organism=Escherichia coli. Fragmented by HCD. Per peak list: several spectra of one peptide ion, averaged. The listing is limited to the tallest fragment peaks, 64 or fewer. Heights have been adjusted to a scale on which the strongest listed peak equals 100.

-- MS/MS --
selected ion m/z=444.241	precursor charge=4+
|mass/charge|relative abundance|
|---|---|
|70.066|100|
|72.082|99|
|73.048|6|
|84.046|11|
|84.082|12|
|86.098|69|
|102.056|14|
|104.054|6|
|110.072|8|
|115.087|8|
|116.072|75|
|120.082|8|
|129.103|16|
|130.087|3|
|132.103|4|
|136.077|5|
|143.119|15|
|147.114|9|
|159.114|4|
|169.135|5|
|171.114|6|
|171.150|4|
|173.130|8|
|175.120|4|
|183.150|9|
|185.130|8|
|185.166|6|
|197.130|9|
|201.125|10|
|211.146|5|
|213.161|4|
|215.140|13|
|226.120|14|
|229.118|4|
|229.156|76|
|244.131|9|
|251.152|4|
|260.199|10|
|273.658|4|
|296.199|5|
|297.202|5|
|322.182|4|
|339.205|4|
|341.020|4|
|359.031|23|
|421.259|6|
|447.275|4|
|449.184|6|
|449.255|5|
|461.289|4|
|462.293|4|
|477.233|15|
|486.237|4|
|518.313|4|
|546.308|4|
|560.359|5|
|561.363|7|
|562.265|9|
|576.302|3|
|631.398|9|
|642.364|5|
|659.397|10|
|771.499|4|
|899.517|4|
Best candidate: MNKEILAVVEAVSNEK
Confidence: 0.90
Modifications: none | Theoretical neutral mass: 1772.9342 Da | Bonds covered: 4 of 15 | From protein: Transcription termination/antitermination protein NusA (nusA, P0AFF6) | Protein positions: 1-16 | Organism: Escherichia coli | Order not shown by the fragments: M1-V8, V9-A11, S13-E15
Fragment assignments: Imm-V (72.082), Imm-E-H2O (84.046), Imm-K-NH3 (84.082), Imm-L/I (86.098), Imm-E (102.056), Imm-M (104.054), y1-H2O (129.103), y1-NH3 (130.087), y1 (147.114), y4 (477.233), y5 (576.302), b8 (899.517)